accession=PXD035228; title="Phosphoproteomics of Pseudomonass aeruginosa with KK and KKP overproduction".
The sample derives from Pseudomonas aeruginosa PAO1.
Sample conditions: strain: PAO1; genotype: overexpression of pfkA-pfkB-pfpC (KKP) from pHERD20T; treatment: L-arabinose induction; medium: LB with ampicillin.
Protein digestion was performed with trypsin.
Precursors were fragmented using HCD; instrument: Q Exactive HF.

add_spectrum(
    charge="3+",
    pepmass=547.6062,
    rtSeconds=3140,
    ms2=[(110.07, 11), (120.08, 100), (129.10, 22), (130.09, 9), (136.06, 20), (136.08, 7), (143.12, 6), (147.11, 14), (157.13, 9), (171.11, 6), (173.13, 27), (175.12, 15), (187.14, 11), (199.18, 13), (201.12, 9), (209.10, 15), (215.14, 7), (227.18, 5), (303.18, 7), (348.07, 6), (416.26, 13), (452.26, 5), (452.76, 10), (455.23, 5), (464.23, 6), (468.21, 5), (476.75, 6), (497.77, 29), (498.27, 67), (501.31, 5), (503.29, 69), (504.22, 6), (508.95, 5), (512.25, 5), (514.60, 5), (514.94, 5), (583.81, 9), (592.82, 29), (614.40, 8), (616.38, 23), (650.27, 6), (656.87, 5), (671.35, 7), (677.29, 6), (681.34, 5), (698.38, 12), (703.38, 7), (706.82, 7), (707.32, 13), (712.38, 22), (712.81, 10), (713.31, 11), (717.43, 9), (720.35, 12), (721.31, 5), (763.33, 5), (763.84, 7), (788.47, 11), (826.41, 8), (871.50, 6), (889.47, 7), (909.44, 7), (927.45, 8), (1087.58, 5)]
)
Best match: FT(+79.97)KPPTGDTLSIQR (prob. 0.95); else FTKPPT(+79.97)GDTLSIQR (prob. 0.05)
These differ only in where the modification sits.
Molecular formula: C69H114N19O25P
Theoretical neutral mass: 1639.7971 Da
Error: -0.2 ppm
Share of listed intensity explained: 47%
Neutral mass: 1639.797 Da
Order taken from the database: F1-T2, P4-T6, G7-D8
Peaks accounted for (top candidate): imm(F) = 120.08, LS-CO internal = 173.13, y1 = 175.12, TL-CO internal = 187.14, LS internal = 201.12, TL internal = 215.14, y2 = 303.18, y3 = 416.26, b9-H3PO4(2+) = 464.23, PPTGD internal = 468.21, y4 = 503.29, b9-H2O(2+) = 504.22, parent-H3PO4(3+) = 514.94, y11-H2O(2+) = 583.81, y11(2+) = 592.82, y5 = 616.38, y12(2+) = 656.87, y13-H3PO4(2+) = 698.38, y6 = 717.43, b8-H3PO4 = 826.41, y8 = 889.47, b9-H3PO4 = 927.45